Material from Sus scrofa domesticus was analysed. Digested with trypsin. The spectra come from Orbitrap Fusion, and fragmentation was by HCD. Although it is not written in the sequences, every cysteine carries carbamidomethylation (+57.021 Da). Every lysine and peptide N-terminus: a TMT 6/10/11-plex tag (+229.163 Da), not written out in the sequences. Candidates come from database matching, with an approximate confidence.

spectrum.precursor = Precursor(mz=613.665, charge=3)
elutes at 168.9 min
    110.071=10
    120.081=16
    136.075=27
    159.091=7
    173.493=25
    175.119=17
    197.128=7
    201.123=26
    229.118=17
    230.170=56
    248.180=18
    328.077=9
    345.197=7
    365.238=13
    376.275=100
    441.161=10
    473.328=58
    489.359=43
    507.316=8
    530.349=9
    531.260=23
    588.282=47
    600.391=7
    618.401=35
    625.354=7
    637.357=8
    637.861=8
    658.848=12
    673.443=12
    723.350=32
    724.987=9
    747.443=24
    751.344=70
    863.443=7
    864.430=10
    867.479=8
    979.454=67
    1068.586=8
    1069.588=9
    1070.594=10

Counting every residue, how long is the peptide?
Length: 12 residues.

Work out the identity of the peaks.
136.08 = immonium Y; 201.12 = internal ID-CO; 229.12 = internal ID; 230.17 = cleaved tag; 345.20 = b1; 376.28 = y1; 489.36 = y2; 531.26 = b3; 588.28 = b4; 600.39 = y3-H2O; 618.40 = y3; 723.35 = a5; 747.44 = y4; 751.34 = b5; 864.43 = b6; 979.45 = b7

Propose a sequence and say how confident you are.
N[Deamidated]ADGYIDLEELK, firm

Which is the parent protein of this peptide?
Troponin C, slow skeletal and cardiac muscles (TNNC1, P63317), residues 107 to 118.

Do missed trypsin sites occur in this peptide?
None present.

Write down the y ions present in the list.
y1, y2, y3 and y4.

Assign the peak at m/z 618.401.
What appears at m/z 618.401 is y3, namely the last 3 residues (ELK), charge 1+.